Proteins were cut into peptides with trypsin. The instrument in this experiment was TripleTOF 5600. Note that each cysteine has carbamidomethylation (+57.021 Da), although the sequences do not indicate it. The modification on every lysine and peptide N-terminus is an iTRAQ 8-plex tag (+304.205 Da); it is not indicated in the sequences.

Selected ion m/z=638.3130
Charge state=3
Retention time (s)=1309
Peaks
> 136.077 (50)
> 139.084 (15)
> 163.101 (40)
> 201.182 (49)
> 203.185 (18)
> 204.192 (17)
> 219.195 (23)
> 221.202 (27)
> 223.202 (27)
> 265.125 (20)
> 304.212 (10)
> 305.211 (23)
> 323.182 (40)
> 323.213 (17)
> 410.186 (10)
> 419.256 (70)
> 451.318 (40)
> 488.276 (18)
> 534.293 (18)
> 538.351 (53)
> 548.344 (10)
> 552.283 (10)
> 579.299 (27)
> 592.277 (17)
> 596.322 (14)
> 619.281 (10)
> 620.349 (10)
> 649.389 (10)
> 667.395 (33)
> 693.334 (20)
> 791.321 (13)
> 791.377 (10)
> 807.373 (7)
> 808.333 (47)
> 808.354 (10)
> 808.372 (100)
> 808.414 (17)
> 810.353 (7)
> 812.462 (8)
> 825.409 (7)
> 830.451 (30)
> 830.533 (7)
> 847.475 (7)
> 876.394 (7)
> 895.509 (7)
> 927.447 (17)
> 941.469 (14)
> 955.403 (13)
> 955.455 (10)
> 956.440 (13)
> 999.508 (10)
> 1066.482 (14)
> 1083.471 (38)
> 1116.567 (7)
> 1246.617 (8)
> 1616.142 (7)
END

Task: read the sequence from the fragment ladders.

Precursor m/z 638.3130, charge 3+, neutral mass 1911.917 Da.

y series | from C-terminus | start H2O + H+ (19.018):
y1 451.318: +432.300 = K(+304.21)
y2 538.351: +87.033 = S
y3 667.395: +129.044 = E
y4 830.451: +163.056 = Y
Last y ion to whole peptide (MH+): 1082.47 = a stretch that the mass alone does not identify

b-ion ladder, read starting at the N-terminus, from a single proton (1.007):
b1 419.256: +418.249 = N with the terminal +304.21
b3 693.334: +274.078 = tentatively C(+57.02) + N, order unknown
b4 808.354: +115.020 = D
b6 1083.471: +275.117 = tentatively F + Q, order unknown

That gives N{274.078}D{275.117}YESK; these steps do not settle the rest.

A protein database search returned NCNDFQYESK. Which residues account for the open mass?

274.078: C(+57.02)N, 274.074 by calculation
275.117: FQ, 275.127 by calculation
The peptide's calculated mass is 1911.925 Da.

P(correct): 99%
Peak identities:
mz,ion
451.318,y1
538.351,y2
667.395,y3
830.451,y4
419.256,b1
693.334,b3
808.354,b4
1083.471,b6
649.389,y3-H2O
791.321,b4-NH3
136.077,immonium Y
305.211,tag ion